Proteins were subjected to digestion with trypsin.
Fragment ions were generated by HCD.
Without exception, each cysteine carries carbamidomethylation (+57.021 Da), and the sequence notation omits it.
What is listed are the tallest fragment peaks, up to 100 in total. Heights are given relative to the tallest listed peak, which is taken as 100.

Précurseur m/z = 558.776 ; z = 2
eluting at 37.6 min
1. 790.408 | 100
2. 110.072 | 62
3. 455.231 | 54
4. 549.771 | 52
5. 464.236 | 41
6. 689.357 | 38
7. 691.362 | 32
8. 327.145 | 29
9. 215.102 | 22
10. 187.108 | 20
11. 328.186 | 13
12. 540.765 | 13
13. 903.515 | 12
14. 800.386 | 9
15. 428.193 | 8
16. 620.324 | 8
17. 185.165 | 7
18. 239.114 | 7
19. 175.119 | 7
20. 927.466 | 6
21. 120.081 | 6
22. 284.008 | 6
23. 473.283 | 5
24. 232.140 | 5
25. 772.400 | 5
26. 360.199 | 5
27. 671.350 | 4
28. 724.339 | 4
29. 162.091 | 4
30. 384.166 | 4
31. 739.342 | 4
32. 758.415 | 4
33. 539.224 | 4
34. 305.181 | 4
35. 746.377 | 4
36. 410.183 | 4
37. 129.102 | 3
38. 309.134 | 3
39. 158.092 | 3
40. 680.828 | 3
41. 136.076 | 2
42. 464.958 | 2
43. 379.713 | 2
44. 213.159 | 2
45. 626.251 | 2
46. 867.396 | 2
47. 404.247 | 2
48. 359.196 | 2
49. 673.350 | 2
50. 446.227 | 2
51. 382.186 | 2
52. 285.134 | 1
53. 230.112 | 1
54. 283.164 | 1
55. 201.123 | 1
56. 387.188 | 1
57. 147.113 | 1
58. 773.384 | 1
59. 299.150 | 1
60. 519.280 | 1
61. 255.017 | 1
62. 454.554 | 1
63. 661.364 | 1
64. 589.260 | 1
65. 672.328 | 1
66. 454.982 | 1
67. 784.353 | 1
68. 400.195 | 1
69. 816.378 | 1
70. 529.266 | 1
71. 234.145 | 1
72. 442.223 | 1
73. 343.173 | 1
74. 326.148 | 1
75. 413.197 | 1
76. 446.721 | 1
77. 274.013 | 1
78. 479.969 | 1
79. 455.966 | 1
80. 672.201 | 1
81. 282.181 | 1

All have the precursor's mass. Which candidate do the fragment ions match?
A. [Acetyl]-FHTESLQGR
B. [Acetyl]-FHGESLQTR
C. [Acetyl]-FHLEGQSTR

Pick A, [Acetyl]-FHTESLQGR.

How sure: secure
Assignments: [(110.072, "Imm-H"), (120.081, "Imm-F"), (158.092, "y1-NH3"), (162.091, "a1"), (175.119, "y1"), (201.123, "int(SL)"), (232.140, "y2"), (239.114, "int(HT)"), (299.150, "a2"), (309.134, "b2-H2O"), (327.145, "b2"), (343.173, "y3-NH3"), (360.199, "y3"), (400.195, "a3"), (410.183, "b3-H2O"), (428.193, "b3"), (455.231, "y8-H2O++"), (464.236, "y8++"), (473.283, "y4"), (539.224, "b4-H2O"), (549.771, "precursor-H2O++"), (626.251, "b5-H2O"), (671.350, "y6-H2O"), (672.328, "y6-NH3"), (689.357, "y6"), (739.342, "b6-H2O"), (772.400, "y7-H2O"), (773.384, "y7-NH3"), (790.408, "y7"), (867.396, "b7-H2O"), (927.466, "y8")]